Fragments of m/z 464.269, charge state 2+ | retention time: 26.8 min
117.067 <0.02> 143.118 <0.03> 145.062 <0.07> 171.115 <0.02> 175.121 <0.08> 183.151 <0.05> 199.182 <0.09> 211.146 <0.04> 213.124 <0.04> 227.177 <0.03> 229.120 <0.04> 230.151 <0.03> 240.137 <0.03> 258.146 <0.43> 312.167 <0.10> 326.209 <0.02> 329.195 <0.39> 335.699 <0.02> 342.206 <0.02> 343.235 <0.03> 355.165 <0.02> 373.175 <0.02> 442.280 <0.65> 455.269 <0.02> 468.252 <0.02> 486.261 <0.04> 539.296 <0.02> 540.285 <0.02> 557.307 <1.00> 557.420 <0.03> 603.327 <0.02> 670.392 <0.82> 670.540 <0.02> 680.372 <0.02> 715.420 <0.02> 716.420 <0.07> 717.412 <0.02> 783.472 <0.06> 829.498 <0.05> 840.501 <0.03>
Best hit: SGLLDLPGR
Posterior probability: 99%
Modifications: none | Calculated mass: 926.5185 Da | Intensity explained: 92% | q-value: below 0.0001 | From protein: Chromosome partitioning protein ParB (C3Y92_19555, A0A4P6HRE0) | Residues: 228-236 | Order taken from the database: P7-G8
Peak labels:
m/z 175.121: y1
m/z 329.195: y3
m/z 442.280: y4
m/z 557.307: y5
m/z 670.392: y6
m/z 335.699: y6++
m/z 783.472: y7
m/z 840.501: y8
m/z 145.062: b2
m/z 258.146: b3
m/z 486.261: b5
m/z 312.167: y3-NH3
m/z 539.296: y5-H2O
m/z 540.285: y5-NH3
m/z 240.137: b3-H2O
m/z 468.252: b5-H2O
m/z 117.067: a2
m/z 230.151: a3
m/z 455.269: parent-H2O++
m/z 143.118: internal GL-CO
m/z 171.115: internal GL
m/z 183.151: internal LP-CO
m/z 199.182: internal LL-CO
m/z 211.146: internal LP
m/z 227.177: internal LL
m/z 229.120: internal LD
m/z 342.206: internal LLD

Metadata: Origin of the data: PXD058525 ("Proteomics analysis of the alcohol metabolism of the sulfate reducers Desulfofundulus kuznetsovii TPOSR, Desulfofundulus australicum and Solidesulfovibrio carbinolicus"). Proteolysis: trypsin. Acquisition details: instrument Orbitrap Exploris 480, fragmentation HCD.